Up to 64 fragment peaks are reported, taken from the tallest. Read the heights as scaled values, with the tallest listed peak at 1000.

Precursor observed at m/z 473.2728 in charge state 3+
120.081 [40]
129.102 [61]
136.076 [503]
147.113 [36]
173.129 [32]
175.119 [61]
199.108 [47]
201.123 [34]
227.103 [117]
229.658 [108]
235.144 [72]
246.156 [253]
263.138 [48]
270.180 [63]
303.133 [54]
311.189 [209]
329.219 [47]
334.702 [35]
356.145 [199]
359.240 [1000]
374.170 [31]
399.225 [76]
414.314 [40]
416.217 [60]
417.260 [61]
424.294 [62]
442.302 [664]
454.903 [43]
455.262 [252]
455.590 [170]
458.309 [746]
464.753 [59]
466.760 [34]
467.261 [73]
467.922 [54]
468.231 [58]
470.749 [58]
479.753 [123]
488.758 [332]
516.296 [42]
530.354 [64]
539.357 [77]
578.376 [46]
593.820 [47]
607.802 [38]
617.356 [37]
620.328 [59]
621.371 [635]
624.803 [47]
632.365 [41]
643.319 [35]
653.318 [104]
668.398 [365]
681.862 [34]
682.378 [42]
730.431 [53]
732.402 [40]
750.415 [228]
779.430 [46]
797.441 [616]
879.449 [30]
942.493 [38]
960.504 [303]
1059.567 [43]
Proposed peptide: KSIIPEEYVLAR
Chance of being right: 99%
PTMs: none | Elemental formula: C65H108N16O19 | Error: -0.8 ppm | Intensity explained: 79% | Bond coverage: 9 of 11 | Measured neutral mass: 1416.797 Da
Assigned peaks:
359.240: y3
458.309: y4
442.302: b4
621.371: y5
797.441: b7
136.076: Imm-Y
668.398: b6
488.758: y8++
960.504: b8
246.156: y2
750.415: y6
311.189: y5++
356.145: PEE internal
479.753: y8-H2O++
227.103: PE internal
229.658: y4++
539.357: b5
399.225: b7++
235.144: YV-CO internal
270.180: b5++
424.294: b4-H2O
175.119: y1
263.138: YV internal
199.108: b2-NH3
329.219: b3
779.430: b7-H2O
1059.567: b9
732.402: y6-H2O
942.493: b8-H2O
334.702: b6++
201.123: SI internal
173.129: SI-CO internal
879.449: y7

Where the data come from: The sample: run type: standard. Spectra were acquired by HCD fragmentation. Source: synthetic peptides.